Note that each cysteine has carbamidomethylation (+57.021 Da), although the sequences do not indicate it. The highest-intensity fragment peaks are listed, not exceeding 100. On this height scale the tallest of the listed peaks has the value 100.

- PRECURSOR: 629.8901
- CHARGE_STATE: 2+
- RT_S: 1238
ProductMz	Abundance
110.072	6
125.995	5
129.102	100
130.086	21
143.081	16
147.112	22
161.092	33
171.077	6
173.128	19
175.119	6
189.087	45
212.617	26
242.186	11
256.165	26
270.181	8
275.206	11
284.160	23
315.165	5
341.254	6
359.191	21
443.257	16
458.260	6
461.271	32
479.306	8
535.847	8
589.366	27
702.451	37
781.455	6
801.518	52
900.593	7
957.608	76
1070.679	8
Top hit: TSIGVVLKGEKK (confident, 99%)
Formula: C56H103N15O17
Calculated monoisotopic mass: 1257.7656 Da
Error: +0.0 ppm
Intensity explained: 87%
Cleavages seen: 9 of 11
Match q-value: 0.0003
Measured neutral mass: 1257.766 Da
Peaks accounted for: y(1)-H2O 129.102, y(1)-NH3 130.086, y(1) 147.112, a(2) 161.092, b(2)-H2O 171.077, b(2) 189.087, LK internal 242.186, GVV internal 256.165, IGV internal 270.181, y(2) 275.206, b(3)-H2O 284.160, KGE internal 315.165, VLK internal 341.254, b(4) 359.191, y(4)-H2O 443.257, b(5) 458.260, y(4) 461.271, y(9)(2+) 479.306, y(10)(2+) 535.847, y(5) 589.366, y(6) 702.451, y(7) 801.518, y(8) 900.593, y(9) 957.608

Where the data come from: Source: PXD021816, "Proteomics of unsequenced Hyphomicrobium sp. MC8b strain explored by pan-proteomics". This sample is of Hyphomicrobium sp. MC8b origin. The sample: strain: MC8b; material: cells; medium: mineral minimal medium; time: exponential phase; genome: PRJEB40967. Digestion enzyme: trypsin. Spectra from Q Exactive HF.